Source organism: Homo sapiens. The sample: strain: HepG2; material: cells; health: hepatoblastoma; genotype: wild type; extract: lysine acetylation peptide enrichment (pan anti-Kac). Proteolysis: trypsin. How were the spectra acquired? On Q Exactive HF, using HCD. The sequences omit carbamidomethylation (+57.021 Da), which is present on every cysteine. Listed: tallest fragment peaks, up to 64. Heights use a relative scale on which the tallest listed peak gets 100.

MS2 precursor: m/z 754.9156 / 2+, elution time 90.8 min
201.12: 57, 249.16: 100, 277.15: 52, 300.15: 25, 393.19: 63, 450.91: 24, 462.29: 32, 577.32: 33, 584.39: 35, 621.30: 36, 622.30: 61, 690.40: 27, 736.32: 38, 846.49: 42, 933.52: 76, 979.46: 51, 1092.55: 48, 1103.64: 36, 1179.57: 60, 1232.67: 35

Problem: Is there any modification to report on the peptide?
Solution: Yep: acetylation on K4.

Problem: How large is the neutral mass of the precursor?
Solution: 1507.817 Da, i.e. (m/z − 1.00728) × 2.

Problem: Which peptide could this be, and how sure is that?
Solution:
1. YLEK[Acetyl]SGVLDTLTK, 99%

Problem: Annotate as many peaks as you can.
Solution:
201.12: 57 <unassigned>, 249.16: 100 <a2+>, 277.15: 52 <b2+>, 300.15: 25 <unassigned>, 393.19: 63 <unassigned>, 450.91: 24 <unassigned>, 462.29: 32 <y4+>, 577.32: 33 <y5+>, 584.39: 35 <unassigned>, 621.30: 36 <unassigned>, 622.30: 61 <unassigned>, 690.40: 27 <y6+>, 736.32: 38 <unassigned>, 846.49: 42 <y8+>, 933.52: 76 <y9+>, 979.46: 51 <unassigned>, 1092.55: 48 <unassigned>, 1103.64: 36 <y10+>, 1179.57: 60 <unassigned>, 1232.67: 35 <y11+>

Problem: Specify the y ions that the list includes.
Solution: y4, y5, y6, y8, y9, y10 and y11.

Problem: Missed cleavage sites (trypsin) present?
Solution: Count: 0.

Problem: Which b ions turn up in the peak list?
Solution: b2.